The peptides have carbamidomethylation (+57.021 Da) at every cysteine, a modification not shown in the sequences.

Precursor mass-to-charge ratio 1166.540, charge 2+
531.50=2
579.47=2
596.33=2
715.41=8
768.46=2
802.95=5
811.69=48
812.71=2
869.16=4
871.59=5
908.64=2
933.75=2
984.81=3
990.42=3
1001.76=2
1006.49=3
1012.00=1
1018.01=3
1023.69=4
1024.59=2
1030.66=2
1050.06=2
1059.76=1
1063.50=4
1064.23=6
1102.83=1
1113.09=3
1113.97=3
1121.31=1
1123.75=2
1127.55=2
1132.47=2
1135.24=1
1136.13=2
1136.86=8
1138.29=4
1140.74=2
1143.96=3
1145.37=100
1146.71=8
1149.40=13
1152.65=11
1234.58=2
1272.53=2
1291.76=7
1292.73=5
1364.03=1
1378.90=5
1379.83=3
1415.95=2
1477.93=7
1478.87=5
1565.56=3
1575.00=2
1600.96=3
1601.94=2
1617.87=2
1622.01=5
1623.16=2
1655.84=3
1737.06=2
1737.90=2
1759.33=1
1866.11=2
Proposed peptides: {"[+43.0058]-YFLEDGSWFCLRPSGTEPK": "85%"}
Elemental formula: C106H150N26O32S | Bonds covered: 9 of 18 | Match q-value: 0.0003 | Protein: Phosphoglucomutase (pgcA, P18159) | Location: 524-542 | Organism: Bacillus subtilis | Neutral mass: 2331.065 Da
Annotated peaks:
ion	m/z
y14++	811.69
y7+	715.41
y12+	1477.93
y11+	1291.76
y8+	871.59
y11+ M+1	1292.73
y12+ M+1	1478.87
y14+	1622.01
b8-H2O+	1023.69
y15++	869.16
b12-NH3+	1600.96
y9+	984.81
b12+	1617.87
y10-NH3+	1127.55
y15+	1737.06
y14+ M+1	1623.16
y16++	933.75
y15+ M+1	1737.90
b12-NH3+ M+1	1601.94
y5+	531.50
b8-H2O+ M+1	1024.59

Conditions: The sample originates from Bacillus subtilis subsp. subtilis str. 168. Conditions of this sample: strain: 168 trp+; material: cells; extract: Lys-C digest; method: LTQ Orbitrap Elite, CID. Dissociation method: CID. Fragment masses are of low resolution, good to about 0.5 m/z.